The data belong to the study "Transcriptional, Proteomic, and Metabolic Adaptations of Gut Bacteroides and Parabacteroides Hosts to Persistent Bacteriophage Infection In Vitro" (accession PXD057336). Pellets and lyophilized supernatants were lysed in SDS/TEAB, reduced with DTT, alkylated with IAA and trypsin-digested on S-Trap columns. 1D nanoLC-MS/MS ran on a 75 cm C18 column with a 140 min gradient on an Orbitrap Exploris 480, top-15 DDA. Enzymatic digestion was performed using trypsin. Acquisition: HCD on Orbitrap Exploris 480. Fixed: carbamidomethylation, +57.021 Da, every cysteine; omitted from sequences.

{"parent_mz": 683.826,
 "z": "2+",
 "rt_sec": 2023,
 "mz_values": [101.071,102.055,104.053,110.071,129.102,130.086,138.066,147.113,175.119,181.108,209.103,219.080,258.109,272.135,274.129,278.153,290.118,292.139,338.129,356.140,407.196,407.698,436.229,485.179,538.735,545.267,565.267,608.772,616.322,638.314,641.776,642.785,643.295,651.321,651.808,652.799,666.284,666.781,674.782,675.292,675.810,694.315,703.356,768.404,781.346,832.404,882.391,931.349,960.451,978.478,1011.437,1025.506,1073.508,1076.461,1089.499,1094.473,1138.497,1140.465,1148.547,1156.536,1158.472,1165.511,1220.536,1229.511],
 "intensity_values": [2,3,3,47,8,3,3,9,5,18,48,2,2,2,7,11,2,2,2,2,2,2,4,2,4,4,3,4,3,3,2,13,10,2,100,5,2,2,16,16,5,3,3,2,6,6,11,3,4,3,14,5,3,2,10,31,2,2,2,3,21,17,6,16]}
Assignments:
147.113 y1 +K
278.153 y2 +M
407.196 y3 +E
616.322 b6
703.356 b7 +S
832.404 b8 +E
960.451 b9 +Q
1089.499 b10 +E
1220.536 b11 +M
129.102 y1-H2O
130.086 y1-NH3
768.404 b8-CH4SO
407.698 b8-H2O++
1025.506 b10-CH4SO
1156.536 b11-CH4SO
101.071 Imm-Q
102.055 Imm-E
104.053 Imm-M
Best hit: RAM[Oxidation]AVASEQEMK (0.90)
Molecular formula: C54H95N17O20S2; Calculated monoisotopic mass: 1365.6381 Da; Intensity explained: 15%; Bonds covered: 6 of 11; Measured neutral mass: 1365.637 Da
Likely co-fragmented peptide: HAM[Oxidation]ETSEEFNR [z=2] - y1 175.119, b2 209.103, b3 356.140, y3 436.229, b4 485.179, y5 694.315, y6 781.346, y7 882.391, b8 931.349, y8 1011.437, y9 1158.472, y10 1229.511